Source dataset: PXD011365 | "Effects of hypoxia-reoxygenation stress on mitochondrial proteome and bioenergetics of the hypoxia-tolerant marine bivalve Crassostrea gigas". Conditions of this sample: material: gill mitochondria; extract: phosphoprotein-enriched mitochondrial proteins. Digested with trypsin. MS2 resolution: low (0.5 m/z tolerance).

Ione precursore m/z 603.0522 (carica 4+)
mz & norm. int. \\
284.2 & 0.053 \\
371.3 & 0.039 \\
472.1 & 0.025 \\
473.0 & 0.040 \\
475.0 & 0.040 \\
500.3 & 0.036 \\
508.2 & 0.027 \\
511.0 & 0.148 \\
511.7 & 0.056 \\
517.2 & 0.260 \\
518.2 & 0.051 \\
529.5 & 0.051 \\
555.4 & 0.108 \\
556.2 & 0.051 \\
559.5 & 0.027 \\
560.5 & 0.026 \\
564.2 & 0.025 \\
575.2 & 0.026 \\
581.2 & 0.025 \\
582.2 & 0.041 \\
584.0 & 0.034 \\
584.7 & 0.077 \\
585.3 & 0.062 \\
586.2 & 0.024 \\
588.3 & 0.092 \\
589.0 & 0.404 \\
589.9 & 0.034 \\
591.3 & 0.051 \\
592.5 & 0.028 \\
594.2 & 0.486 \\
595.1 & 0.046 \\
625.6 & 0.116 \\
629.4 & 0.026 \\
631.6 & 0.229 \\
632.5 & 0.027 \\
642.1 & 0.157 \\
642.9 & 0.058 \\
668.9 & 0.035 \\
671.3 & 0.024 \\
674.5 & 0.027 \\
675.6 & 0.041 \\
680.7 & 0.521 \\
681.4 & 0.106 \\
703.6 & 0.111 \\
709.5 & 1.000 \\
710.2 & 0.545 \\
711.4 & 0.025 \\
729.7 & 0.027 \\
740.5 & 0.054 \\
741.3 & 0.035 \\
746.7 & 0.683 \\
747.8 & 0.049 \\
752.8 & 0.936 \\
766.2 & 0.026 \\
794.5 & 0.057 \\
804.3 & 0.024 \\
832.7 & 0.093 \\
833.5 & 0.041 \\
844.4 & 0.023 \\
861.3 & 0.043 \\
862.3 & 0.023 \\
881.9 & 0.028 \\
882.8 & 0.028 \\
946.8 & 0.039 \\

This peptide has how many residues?
The peptide has 22 residues.

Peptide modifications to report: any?
No, none.

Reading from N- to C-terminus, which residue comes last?
Lysine, symbol K.

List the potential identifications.
- GPESFEVDEHPKPQTTLEGLAK: confident, 99%

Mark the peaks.
284.2  b(3)
371.3  b(4)
517.2  y(14)^3 or y(5)
555.4  y(15)^3 or b(10)-H2O^2
631.6  y(17)^3
642.1  y(12)^2
680.7  y(18)^3
703.6  y(19)-H2O^3
709.5  y(19)^3
746.7  b(7) or y(20)-H2O^3
752.8  y(20)^3
832.7  y(8) or y(15)^2